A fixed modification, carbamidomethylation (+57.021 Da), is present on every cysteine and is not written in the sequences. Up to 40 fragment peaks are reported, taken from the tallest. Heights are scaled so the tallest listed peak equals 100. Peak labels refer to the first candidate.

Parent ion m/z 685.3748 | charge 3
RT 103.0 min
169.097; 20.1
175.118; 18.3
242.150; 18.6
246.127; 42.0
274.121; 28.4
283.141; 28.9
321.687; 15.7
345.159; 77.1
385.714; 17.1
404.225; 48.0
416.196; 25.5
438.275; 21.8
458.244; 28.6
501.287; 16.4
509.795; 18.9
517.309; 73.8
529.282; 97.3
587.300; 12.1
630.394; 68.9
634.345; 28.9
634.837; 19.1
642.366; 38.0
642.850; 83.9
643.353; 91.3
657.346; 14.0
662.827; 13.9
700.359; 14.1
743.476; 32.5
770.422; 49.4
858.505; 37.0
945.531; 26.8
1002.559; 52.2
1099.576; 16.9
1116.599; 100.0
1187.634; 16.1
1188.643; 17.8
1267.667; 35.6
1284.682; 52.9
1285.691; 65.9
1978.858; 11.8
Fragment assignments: 1116.599 (y10) | 529.282 (b5) | 643.353 (y12(2+) isotope) | 642.850 (y12(2+)) | 345.159 (b3) | 517.309 (y4) | 630.394 (y5) | 1285.691 (y12 isotope) | 1284.682 (y12) | 1002.559 (y9) | 770.422 (b7) | 404.225 (y3) | 246.127 (a2) | 642.366 (b6) | 858.505 (y7) | 1267.667 (y12-NH3) | 743.476 (y6) | 283.141 (internal-PAN) | 458.244 (b4) | 274.121 (b2) | 945.531 (y8) | 169.097 (internal-PA) | 242.150 (internal-LQ) | 175.118 (y1) | 1188.643 (y11 isotope) | 1099.576 (y10-NH3) | 501.287 (a5) | 1187.634 (y11)
ID: CLALALQPANGSDILLQTR - very strong
Modifications: only the fixed ones
Molecular formula: C88H152N26O28S
Calculated monoisotopic mass: 2053.0990 Da
Mass error: +1.7 ppm
Intensity explained: 86%
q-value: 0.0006
From protein: (thale cress) hypothetical protein (AXX17_At5g56720, A0A178UDG0)
Precursor neutral mass: 2053.103 Da

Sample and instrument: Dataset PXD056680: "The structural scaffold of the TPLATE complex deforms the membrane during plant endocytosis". Derived from Arabidopsis thaliana. Purified TPLATE complex crosslinked with DSSO in solution, reduced, alkylated, Trypsin/LysC digested; nanoLC on 50 cm μPAC C18 column, Orbitrap Fusion Lumos data-dependent acquisition with stepped HCD. Protease: trypsin.